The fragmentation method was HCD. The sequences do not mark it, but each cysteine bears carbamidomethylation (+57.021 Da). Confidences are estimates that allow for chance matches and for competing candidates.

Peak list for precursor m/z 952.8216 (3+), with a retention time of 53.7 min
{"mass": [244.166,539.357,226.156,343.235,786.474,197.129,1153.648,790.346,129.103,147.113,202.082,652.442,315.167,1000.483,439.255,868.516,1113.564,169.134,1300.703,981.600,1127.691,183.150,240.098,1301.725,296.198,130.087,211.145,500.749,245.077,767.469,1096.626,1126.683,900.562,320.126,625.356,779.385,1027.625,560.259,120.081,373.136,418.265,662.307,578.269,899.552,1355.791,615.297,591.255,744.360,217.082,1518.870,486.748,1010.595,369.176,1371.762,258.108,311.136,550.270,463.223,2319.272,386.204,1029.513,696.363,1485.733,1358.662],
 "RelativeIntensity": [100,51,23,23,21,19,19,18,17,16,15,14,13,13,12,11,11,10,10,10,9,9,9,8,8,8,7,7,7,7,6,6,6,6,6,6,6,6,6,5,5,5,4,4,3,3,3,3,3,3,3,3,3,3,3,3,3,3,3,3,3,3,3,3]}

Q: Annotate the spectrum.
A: 120.081 (imm F); 129.103 (y1-H2O+); 130.087 (y1-NH3+); 147.113 (y1+); 169.134 (int PV-CO); 183.150 (int PL-CO); 197.129 (int PV); 211.145 (int PL); 217.082 (int TD); 226.156 (y2-H2O+); 240.098 (int EQ-H2O); 244.166 (y2+); 245.077 (int DE); 258.108 (int EQ); 296.198 (int PVV); 320.126 (int FGD); 343.235 (y3+); 373.136 (int DEQ); 439.255 (int DPLL); 500.749 (b11++); 539.357 (y5+); 560.259 (b7-H2O+); 578.269 (b7+); 652.442 (y6+); 767.469 (y7+); 790.346 (b9+); 868.516 (y8+); 981.600 (y9+); 1000.483 (b11+); 1096.626 (y10+); 1113.564 (b12+); 1153.648 (y11+); 1371.762 (y13+)

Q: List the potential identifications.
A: GAAGPHSPDPLLDEQAFGDLTDLPVVPK
Estimated probability: 0.99